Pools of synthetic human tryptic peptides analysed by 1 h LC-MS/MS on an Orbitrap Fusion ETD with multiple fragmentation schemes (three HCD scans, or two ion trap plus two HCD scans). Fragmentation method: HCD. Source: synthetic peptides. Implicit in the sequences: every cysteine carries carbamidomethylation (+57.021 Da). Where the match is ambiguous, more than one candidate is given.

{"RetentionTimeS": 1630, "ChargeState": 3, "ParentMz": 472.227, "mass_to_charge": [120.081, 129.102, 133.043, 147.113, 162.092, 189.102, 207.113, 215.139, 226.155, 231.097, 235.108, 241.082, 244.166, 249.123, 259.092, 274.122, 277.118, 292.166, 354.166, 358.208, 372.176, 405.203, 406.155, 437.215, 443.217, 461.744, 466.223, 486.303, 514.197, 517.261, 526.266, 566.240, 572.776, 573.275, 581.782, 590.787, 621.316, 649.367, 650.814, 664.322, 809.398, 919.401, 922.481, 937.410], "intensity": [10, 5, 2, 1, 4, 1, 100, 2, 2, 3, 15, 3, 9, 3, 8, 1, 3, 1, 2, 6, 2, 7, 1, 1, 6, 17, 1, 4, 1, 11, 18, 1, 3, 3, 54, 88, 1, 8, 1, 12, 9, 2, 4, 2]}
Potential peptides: {"SFEELCYKNPK": 0.99}
Mods: only the fixed ones; Elemental formula: C63H95N15O20S; Share of listed intensity explained: 95%; Bonds covered: 10 of 10; Observed mass: 1413.659 Da; Residues whose order the peaks leave open: none
Interpreted peaks: a2 (207.113), y9²⁺ (590.787), y9-H2O²⁺ (581.782), y8²⁺ (526.266), y7²⁺ (461.744), b2 (235.108), y10²⁺ (664.322), y8-H2O²⁺ (517.261), Imm-F (120.081), y2 (244.166), y6 (809.398), y5 (649.367), EE internal (259.092), y6²⁺ (405.203), y10³⁺ (443.217), y3 (358.208), y1-H2O (129.102), y7 (922.481), y4 (486.303), EE-CO internal (231.097), EE-H2O internal (241.082), FE internal (277.118), FE-CO internal (249.123), Imm-C(cam) (133.043), y2-H2O (226.155), EEL internal (372.176), EEL-H2O internal (354.166), p-H2O³⁺ (466.223), y1 (147.113), YK internal (292.166), LC internal (274.122), CYKN internal (566.240)